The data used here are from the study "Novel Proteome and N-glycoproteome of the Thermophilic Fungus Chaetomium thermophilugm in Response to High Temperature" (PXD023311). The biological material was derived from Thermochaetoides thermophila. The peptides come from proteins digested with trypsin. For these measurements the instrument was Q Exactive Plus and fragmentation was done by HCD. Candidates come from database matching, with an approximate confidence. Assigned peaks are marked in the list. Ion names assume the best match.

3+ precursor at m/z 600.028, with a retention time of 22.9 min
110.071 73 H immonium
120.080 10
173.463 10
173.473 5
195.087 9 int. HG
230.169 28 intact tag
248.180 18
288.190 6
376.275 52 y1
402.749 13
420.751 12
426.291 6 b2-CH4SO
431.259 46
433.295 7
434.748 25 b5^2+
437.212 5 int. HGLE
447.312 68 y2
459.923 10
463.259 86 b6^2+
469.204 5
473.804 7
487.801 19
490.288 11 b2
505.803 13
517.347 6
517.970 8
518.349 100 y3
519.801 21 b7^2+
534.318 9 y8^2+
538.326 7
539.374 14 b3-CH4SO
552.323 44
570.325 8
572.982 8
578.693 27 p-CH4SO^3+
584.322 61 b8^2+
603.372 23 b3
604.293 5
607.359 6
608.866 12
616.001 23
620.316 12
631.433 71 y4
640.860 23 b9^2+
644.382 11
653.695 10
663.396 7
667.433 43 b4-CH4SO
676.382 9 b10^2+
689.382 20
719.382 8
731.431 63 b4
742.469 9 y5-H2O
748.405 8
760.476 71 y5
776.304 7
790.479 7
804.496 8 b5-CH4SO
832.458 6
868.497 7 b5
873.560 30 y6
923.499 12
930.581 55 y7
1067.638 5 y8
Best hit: [TMT6plex]-M[Oxidation]LIQHGLELAAK[TMT6plex] 99%
Monoisotopic mass: 1797.0588 Da
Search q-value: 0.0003
Protein match: N-acetyltransferase domain-containing protein (CTHT_0010460, G0S0L7)
Order not shown by the fragments: M1-L2